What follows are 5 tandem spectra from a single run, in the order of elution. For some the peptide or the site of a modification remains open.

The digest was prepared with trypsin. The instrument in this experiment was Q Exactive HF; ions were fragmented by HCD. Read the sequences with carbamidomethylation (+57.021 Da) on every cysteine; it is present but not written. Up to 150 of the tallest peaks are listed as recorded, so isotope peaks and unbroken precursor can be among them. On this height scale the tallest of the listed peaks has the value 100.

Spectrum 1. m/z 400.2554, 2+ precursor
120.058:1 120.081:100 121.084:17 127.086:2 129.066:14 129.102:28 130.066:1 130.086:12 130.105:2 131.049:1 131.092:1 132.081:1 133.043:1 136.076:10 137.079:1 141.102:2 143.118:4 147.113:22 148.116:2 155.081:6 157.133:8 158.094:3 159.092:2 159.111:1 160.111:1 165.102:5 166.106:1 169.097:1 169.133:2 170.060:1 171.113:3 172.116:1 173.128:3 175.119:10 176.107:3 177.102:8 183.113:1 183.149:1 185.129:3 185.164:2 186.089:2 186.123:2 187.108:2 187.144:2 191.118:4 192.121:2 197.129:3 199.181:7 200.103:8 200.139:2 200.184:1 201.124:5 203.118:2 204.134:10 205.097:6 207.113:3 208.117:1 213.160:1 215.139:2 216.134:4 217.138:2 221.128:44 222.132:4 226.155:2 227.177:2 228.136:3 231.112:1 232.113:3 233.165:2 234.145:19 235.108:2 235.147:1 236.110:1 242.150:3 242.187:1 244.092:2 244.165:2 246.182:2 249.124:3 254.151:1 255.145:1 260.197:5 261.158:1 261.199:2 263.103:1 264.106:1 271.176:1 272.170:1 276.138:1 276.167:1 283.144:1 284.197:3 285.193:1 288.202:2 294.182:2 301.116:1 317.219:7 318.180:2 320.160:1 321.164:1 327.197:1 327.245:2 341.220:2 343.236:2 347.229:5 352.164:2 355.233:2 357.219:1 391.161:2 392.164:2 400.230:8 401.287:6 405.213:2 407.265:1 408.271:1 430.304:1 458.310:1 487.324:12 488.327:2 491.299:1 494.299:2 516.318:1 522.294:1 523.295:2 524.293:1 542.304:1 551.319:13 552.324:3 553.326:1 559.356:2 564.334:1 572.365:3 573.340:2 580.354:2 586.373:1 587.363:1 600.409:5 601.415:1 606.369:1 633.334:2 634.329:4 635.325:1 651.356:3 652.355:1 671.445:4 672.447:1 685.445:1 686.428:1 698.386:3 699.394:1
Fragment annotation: 147.113 -> y1 +K, 204.134 -> y2 +G, 317.219 -> y3 +L, 430.304 -> y4 +L, 487.324 -> y5 +G, 244.165 -> y5²⁺, 600.409 -> y6 +L, 671.445 -> y7 +A, 129.066 -> b2 +GA, 200.103 -> b3 +A, 129.102 -> y1-H2O, 130.086 -> y1-NH3, 186.123 -> y2-H2O, 187.108 -> y2-NH3, 130.105 -> y1-H2O 13C, 131.092 -> y1-NH3 13C, 148.116 -> y1 13C, 488.327 -> y5 13C, 601.415 -> y6 13C, 672.447 -> y7 13C
Potential peptides:
1) GAALGLLGK (fairly confident)
Precursor mass error: -0.1 ppm
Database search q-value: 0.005

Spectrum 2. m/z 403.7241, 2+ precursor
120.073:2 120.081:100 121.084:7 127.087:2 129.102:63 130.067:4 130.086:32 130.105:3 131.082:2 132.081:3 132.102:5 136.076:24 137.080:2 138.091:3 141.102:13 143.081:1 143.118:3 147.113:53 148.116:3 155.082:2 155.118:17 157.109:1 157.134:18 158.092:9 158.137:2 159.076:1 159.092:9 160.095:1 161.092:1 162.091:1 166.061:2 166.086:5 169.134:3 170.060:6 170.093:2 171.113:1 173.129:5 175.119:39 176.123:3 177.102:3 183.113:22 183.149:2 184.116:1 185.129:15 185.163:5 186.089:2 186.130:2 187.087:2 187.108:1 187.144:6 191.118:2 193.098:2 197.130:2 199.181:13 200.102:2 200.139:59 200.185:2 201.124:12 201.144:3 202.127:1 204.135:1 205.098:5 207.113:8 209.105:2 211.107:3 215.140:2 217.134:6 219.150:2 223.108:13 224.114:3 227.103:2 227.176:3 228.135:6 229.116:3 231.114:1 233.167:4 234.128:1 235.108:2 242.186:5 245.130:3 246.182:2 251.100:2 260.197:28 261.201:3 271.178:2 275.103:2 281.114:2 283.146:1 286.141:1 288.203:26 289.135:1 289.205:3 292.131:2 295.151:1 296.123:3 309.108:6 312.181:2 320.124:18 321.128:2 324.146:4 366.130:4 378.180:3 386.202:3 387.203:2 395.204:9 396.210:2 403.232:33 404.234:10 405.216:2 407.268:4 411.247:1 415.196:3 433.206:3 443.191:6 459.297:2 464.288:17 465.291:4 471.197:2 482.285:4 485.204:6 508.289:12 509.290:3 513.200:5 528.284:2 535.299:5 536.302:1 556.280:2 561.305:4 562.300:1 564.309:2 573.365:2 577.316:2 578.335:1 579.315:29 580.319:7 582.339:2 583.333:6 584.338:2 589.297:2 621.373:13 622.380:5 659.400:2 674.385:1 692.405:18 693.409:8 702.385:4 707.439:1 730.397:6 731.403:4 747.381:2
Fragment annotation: 147.113 -> y1 +K, 260.197 -> y2 +L, 407.268 -> y3 +F, 464.288 -> y4 +G, 579.315 -> y5 +D, 692.405 -> y6 +L, 228.135 -> b2 +NL, 129.102 -> y1-H2O, 130.086 -> y1-NH3, 242.186 -> y2-H2O, 561.305 -> y5-H2O, 674.385 -> y6-H2O, 211.107 -> b2-NH3, 200.139 -> a2, 286.141 -> LDG internal, 320.124 -> DGF internal, 433.206 -> LDGF internal, 120.081 -> F immonium, 121.084 -> F immonium 13C, 130.105 -> y1-H2O 13C, 148.116 -> y1 13C, 201.144 -> a2 13C, 261.201 -> y2 13C, 321.128 -> DGF internal 13C, 465.291 -> y4 13C, 580.319 -> y5 13C, 693.409 -> y6 13C
Potential peptides:
1) NLDGFLK (fairly confident)
Precursor mass error: +0.3 ppm
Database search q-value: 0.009

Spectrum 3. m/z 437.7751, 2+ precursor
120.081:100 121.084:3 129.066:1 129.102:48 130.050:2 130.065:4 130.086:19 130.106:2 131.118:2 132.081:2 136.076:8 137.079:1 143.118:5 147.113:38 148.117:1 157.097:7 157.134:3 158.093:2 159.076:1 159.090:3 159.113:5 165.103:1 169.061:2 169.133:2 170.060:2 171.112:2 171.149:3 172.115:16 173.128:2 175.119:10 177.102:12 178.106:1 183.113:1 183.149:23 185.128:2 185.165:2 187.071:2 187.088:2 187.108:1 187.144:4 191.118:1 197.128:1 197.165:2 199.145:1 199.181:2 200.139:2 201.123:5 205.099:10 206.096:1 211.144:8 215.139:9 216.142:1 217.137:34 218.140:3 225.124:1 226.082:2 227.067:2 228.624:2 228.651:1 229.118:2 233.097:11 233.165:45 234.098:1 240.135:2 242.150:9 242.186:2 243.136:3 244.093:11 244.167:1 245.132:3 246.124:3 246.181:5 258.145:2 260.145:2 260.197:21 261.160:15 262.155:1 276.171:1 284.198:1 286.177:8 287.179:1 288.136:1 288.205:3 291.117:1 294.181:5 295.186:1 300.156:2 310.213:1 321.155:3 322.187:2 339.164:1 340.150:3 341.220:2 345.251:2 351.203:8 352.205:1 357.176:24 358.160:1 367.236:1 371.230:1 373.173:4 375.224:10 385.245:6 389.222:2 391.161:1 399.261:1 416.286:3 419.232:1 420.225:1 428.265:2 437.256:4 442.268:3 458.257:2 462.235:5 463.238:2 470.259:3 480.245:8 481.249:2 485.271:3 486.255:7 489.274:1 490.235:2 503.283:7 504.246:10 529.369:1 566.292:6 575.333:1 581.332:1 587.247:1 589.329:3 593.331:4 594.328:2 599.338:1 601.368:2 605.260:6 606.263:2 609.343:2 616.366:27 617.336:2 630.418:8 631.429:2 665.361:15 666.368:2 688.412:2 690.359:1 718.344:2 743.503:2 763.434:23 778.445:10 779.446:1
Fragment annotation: 147.113 -> y1 +K, 246.181 -> y2 +V, 345.251 -> y3 +V, 416.286 -> y4 +A, 529.369 -> y5 +I, 630.418 -> y6 +T, 743.503 -> y7 +I, 245.132 -> b2 +MI, 129.102 -> y1-H2O, 130.086 -> y1-NH3, 399.261 -> y4-NH3, 217.137 -> a2, 148.117 -> y1 13C, 218.140 -> a2 13C
Potential peptides:
1) MITIAVVK (leaning)

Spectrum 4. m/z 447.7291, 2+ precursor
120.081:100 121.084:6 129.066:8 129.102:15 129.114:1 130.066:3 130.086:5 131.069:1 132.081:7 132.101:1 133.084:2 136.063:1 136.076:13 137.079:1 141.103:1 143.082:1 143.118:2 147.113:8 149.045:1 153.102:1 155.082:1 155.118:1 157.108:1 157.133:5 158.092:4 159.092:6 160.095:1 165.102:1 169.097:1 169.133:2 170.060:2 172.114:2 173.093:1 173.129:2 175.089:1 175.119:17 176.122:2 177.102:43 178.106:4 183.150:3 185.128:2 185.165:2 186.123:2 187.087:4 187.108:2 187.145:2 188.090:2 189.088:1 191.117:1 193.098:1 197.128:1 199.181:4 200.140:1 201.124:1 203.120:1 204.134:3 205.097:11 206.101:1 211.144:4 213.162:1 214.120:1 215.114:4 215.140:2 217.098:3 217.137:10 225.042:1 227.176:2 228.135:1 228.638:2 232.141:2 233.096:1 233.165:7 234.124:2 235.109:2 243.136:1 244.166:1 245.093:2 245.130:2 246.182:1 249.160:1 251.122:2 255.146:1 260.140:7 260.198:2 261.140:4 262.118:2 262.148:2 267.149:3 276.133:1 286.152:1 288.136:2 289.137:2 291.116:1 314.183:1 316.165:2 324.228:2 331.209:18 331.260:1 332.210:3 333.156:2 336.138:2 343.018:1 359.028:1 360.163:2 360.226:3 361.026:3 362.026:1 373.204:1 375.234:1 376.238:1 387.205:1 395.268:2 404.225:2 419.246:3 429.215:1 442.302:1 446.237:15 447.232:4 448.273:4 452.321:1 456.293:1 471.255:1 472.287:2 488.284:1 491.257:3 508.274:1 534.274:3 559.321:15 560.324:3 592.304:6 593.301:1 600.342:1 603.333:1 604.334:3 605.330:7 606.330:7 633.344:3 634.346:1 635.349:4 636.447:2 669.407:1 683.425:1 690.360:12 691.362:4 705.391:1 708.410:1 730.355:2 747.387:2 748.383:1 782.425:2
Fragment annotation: 175.119 -> y1 +R, 232.141 -> y2 +G, 331.209 -> y3 +V, 559.321 -> y5 +LD, 690.360 -> y6 +M, 205.097 -> b2 +GF, 336.138 -> b3 +M, 157.108 -> y1-H2O, 158.092 -> y1-NH3, 215.114 -> y2-NH3, 314.183 -> y3-NH3, 187.087 -> b2-H2O, 177.102 -> a2, 217.137 -> ML-CO internal, 245.130 -> ML internal, 120.081 -> F immonium, 129.114 -> R immonium, 121.084 -> F immonium 13C, 176.122 -> y1 13C, 178.106 -> a2 13C, 206.101 -> b2 13C, 332.210 -> y3 13C, 560.324 -> y5 13C, 691.362 -> y6 13C
Potential peptides:
1) GFMLDVGR (tentative)

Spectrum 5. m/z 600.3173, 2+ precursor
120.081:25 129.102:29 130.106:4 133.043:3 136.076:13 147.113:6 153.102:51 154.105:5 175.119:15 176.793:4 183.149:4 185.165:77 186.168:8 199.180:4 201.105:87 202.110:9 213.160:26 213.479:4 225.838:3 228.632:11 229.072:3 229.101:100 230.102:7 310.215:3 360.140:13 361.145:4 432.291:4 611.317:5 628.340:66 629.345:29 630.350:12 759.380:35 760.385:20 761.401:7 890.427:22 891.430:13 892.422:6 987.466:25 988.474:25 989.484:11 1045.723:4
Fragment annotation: 175.119 -> y1 +R, 628.340 -> y5, 759.380 -> y6 +M, 890.427 -> y7 +M, 987.466 -> y8 +P, 213.160 -> b2 +VL, 310.215 -> b3 +P, 611.317 -> y5-NH3, 185.165 -> a2, 201.105 -> PM-CO internal, 229.101 -> PM internal, 360.140 -> PMM internal, 186.168 -> a2 13C, 202.110 -> PM-CO internal 13C, 230.102 -> PM internal 13C, 361.145 -> PMM internal 13C, 629.345 -> y5 13C, 630.350 -> y5 13C2, 760.385 -> y6 13C, 891.430 -> y7 13C, 988.474 -> y8 13C, 989.484 -> y8 13C2
Potential peptides:
1) VLPMMPENLR (fairly confident)
Precursor mass error: -0.2 ppm
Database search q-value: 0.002